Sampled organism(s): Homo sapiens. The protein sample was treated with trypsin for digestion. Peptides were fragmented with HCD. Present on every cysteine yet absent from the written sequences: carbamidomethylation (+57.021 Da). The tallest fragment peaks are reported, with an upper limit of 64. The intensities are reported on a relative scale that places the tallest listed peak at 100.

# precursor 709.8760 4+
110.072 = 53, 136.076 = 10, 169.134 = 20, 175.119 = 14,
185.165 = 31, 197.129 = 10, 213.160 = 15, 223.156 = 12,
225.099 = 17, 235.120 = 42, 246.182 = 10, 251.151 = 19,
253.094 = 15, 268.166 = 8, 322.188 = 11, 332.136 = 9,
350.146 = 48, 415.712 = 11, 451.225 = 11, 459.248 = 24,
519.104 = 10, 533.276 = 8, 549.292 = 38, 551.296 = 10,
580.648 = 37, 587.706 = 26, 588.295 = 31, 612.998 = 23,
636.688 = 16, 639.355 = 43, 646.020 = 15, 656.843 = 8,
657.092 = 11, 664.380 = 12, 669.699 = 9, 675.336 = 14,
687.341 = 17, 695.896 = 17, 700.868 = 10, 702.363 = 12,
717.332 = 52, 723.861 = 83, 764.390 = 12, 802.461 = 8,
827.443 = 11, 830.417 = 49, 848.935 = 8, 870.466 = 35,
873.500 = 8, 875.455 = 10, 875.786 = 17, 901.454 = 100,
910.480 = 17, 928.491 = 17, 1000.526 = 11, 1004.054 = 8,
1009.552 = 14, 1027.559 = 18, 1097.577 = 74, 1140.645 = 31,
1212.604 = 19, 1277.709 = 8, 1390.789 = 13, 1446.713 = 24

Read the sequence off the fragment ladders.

The precursor, m/z 709.8760 with charge state 4+, has neutral mass 2835.475 Da.

y ions in order from the C-terminus, measured from water plus a proton (19.018):
y1 175.119: +156.101 = R
y2 322.188: +147.069 = F
y3 459.248: +137.060 = H
y4 588.295: +129.047 = E
y5 717.332: +129.037 = E
y6 830.417: +113.085 = L/I
y7 901.454: +71.037 = A
y8 1000.526: +99.072 = V
y9 1097.577: +97.051 = P
y10 1212.604: +115.027 = D
y12 1446.713: +234.109 = a gap, perhaps A + Y, or F + S, or H + P
MH+ exceeds the last y ion by 1389.77, corresponding to an unassigned stretch

We read the b series from the N-terminus, starting from a proton (1.007):
b2 213.160: +212.153 = a gap, perhaps L/I + V
b? 551.296: +338.136 = an unassigned stretch
b? 664.380: +113.084 = L/I
b? 827.443: +163.063 = Y
b? 928.491: +101.048 = T
b? 1027.559: +99.068 = V
b? 1140.645: +113.086 = L/I
b? 1277.709: +137.064 = H
b? 1390.789: +113.080 = L/I

Partial sequence: <212.153><338.136>LYTVLHL<234.109>DPVALEEHFR. I and L are not distinguished.

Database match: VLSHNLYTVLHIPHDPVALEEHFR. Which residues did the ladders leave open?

VL weighs 212.152, for the gap of 212.153.
SHN weighs 338.134, for the gap of 338.136.
PH weighs 234.112, for the gap of 234.109.
Whole peptide: calculated 2835.482 Da, measured 2835.475.

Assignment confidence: almost certain, 99%
Peaks accounted for: 110.072 immonium H, 136.076 immonium Y, 169.134 internal PV-28, 175.119 y(1), 185.165 a(2), 197.129 internal PV, 213.160 b(2), 223.156 internal LH-28, 225.099 internal SH, 235.120 internal PH, 251.151 internal LH, 253.094 internal HD, 268.166 internal PVA, 322.188 y(2), 350.146 internal PHD, 415.712 y(6)^2, 459.248 y(3), 549.292 y(9)^2, 551.296 b(5), 580.648 b(15)^3, 588.295 y(4), 612.998 b(16)^3, 639.355 b(11)^2, 646.020 b(17)^3, 656.843 y(22)^4, 657.092 y(22)^4 13C, 664.380 b(6), 669.699 b(18)^3, 675.336 y(11)^2, 695.896 b(12)^2, 717.332 y(5), 723.861 y(12)^2, 827.443 b(7), 830.417 y(6), 848.935 y(14)^2, 870.466 b(15)^2, 875.455 y(22)^3, 875.786 y(22)^3 13C, 901.454 y(7), 910.480 b(8)-18, 928.491 b(8), 1000.526 y(8), 1004.054 b(18)^2, 1009.552 b(9)-18, 1027.559 b(9), 1097.577 y(9), 1140.645 b(10), 1212.604 y(10), 1277.709 b(11), 1390.789 b(12), 1446.713 y(12)